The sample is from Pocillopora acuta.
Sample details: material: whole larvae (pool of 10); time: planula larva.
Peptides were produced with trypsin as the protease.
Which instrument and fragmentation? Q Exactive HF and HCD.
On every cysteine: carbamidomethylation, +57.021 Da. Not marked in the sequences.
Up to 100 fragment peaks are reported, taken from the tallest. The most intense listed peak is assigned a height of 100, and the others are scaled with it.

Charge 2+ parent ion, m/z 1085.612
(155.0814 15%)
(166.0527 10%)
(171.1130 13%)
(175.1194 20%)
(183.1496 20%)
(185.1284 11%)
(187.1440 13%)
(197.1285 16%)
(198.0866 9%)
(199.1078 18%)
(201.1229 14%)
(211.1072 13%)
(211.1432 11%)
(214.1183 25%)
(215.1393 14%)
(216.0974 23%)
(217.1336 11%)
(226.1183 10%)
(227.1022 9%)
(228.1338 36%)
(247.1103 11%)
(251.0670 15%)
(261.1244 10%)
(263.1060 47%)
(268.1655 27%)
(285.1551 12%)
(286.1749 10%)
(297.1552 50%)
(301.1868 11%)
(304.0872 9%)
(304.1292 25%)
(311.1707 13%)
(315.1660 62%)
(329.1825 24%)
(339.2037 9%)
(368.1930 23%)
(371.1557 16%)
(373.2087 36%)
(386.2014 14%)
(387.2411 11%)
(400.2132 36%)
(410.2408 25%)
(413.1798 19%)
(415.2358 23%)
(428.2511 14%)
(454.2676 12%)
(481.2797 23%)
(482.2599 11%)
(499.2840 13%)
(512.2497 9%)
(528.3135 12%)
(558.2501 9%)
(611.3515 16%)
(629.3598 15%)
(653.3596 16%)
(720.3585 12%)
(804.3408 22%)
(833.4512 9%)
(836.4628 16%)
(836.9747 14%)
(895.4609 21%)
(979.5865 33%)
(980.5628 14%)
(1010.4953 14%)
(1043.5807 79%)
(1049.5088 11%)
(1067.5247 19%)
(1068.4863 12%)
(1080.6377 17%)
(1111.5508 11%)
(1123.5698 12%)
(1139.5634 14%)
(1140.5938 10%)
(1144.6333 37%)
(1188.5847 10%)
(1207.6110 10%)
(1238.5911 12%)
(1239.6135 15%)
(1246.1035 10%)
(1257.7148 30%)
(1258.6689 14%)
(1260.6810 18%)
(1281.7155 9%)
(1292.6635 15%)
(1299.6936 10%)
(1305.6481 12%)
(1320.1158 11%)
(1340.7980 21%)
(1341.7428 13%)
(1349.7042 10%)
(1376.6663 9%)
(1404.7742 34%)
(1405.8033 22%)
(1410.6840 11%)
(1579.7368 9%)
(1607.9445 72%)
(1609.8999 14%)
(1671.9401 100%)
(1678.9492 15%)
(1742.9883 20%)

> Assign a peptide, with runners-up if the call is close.
VNTIAPGLFLTPLLM(+15.99)SLPEK
Confidence: 99%

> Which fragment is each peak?
373.2087	y3
720.3585	y6
833.4512	y7
1043.5807	y9
1144.6333	y10
1257.7148	y11
629.3598	y11++
1404.7742	y12
1671.9401	y15
836.4628	y15++
1742.9883	y16
214.1183	b2
315.1660	b3
428.2511	b4
499.2840	b5
653.3596	b7
979.5865	y9-CH4SO
1607.9445	y15-CH4SO
297.1552	b3-H2O
410.2408	b4-H2O
481.2797	b5-H2O
482.2599	b5-NH3
226.1183	int. APG
268.1655	int. PGL
286.1749	int. TIA
311.1707	int. NTI-H2O
329.1825	int. NTI
339.2037	int. IAPG
415.2358	int. PGLF

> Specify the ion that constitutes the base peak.
m/z 1671.9401, ion y15, the last 15 residues (PGLFLTPLLMSLPEK), charge 1+.